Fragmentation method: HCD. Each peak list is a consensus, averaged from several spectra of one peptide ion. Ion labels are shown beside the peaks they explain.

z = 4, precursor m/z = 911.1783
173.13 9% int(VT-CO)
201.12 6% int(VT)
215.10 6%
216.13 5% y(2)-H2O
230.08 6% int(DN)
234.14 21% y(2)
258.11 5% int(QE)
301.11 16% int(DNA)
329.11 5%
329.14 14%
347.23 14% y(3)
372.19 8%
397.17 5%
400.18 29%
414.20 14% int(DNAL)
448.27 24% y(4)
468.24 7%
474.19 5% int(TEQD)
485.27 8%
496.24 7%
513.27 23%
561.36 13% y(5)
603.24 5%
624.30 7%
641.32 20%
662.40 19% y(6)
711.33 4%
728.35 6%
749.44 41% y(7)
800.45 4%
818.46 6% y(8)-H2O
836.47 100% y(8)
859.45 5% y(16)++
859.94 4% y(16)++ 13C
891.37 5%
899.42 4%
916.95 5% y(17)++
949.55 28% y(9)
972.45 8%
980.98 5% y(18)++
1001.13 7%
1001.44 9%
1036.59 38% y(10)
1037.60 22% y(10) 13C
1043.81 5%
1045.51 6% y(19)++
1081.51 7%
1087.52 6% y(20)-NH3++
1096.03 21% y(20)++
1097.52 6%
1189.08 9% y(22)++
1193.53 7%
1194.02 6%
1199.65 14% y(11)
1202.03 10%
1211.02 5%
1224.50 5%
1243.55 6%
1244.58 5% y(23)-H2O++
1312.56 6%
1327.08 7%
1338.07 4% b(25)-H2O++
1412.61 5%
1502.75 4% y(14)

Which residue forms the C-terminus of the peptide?
Lysine, K.

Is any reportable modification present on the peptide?
Yes. Mods: a sodium ion in place of a proton on V1.

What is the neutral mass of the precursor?
3640.684 Da. Working: subtract the proton mass 1.00728 from the m/z, then multiply by 4.

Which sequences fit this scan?
VDNALQSGNSQESVTEQDSKDSTYSLSSTLTLSK with a sodium ion in place of a proton (+21.982 Da); the site is not settled (99%)